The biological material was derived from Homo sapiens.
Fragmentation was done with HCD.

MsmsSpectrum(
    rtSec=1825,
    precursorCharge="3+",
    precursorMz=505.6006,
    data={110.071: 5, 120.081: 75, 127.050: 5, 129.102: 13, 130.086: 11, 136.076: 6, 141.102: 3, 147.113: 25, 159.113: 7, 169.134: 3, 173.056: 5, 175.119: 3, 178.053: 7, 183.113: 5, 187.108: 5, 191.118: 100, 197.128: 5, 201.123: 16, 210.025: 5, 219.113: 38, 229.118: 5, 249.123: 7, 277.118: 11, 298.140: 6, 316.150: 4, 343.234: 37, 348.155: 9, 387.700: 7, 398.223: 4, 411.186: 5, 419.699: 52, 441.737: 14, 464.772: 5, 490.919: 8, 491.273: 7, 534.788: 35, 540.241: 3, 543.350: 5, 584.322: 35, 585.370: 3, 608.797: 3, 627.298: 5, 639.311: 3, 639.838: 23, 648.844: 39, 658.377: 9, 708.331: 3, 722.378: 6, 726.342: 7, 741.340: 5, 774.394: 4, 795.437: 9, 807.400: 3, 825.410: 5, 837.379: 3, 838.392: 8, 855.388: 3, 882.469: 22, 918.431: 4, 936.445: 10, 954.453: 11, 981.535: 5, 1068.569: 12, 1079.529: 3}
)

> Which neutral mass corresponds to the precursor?
1513.780 Da, the result of (m/z minus 1.00728) times 3.

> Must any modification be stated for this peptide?
Modifications to report: none.

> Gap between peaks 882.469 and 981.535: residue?
The gap equals 99.066 and corresponds to valine (V), which has a residue mass of 99.068.

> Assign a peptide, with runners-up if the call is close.
AFEVSVSHDTVPVK
Conf.: 0.99

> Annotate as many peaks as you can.
147.11 y_1+ | 343.23 y_3+ | 543.35 y_5+ | 658.38 y_6+ | 795.44 y_7+ | 398.22 y_7++ | 882.47 y_8+ | 441.74 y_8++ | 981.54 y_9+ | 491.27 y_9++ | 1068.57 y_10+ | 534.79 y_10++ | 584.32 y_11++ | 648.84 y_12++ | 722.38 y_13++ | 219.11 b_2+ | 348.16 b_3+ | 129.10 y_1-H2O+ | 130.09 y_1-NH3+ | 639.84 y_12-H2O++ | 191.12 a_2+ | 159.11 int(VS-CO) | 169.13 int(VP-CO) | 183.11 int(TV-H2O) | 187.11 int(VS) | 197.13 int(VP) | 201.12 int(TV) | 229.12 int(EV) | 249.12 int(FE-CO) | 277.12 int(FE) | 298.14 int(EVS-H2O) | 316.15 int(EVS) | 110.07 imm. H | 120.08 imm. F

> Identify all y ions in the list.
y1, y3, y5, y6, y7, y8, y9, y10, y11, y12 and y13.

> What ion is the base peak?
m/z 191.118 is assigned as a_2+, that is, the first 2 residues (AF), charge 1+, minus CO.